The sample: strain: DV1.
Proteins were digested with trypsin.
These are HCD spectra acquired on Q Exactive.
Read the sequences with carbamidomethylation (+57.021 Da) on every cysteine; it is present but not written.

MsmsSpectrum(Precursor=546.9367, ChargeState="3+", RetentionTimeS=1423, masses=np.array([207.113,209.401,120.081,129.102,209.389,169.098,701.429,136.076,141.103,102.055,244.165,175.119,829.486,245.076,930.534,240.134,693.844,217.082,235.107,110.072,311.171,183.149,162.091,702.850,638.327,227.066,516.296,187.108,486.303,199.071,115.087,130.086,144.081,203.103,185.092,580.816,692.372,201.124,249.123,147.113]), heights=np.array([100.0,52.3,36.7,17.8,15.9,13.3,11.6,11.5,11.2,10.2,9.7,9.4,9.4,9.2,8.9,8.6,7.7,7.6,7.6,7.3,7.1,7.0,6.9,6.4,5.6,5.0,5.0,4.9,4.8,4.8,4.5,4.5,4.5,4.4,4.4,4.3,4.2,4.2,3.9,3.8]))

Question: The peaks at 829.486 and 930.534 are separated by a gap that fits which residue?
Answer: That is a gap of 101.048, so it matches threonine (T) (residue mass 101.048).

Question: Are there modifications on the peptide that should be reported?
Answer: No.

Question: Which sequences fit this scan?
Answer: SFEDETTQSKRPIT [99%]

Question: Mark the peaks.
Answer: y1-H2O 102.055, F immonium 120.081, TT-H2O internal 185.092, TT internal 203.103, a2 207.113, ED-CO internal 217.082, ED-H2O internal 227.066, b2 235.107, ED internal 245.076, y4 486.303, y9^2 516.296, y10^2 580.816, y11^2 638.327, y12-H2O^2 693.844, y6 701.429, y12^2 702.850, y7 829.486, y8 930.534

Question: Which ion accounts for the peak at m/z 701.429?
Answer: m/z 701.429 is y6: the last 6 residues (SKRPIT), charge 1+.

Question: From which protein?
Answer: Receptor protein-tyrosine kinase (A0A1I8GUD0), residues 1133 to 1146 (shared; other genes: 3).

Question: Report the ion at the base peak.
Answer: Peak at m/z 207.113, assigned a2: the first 2 residues (SF), charge 1+, minus CO.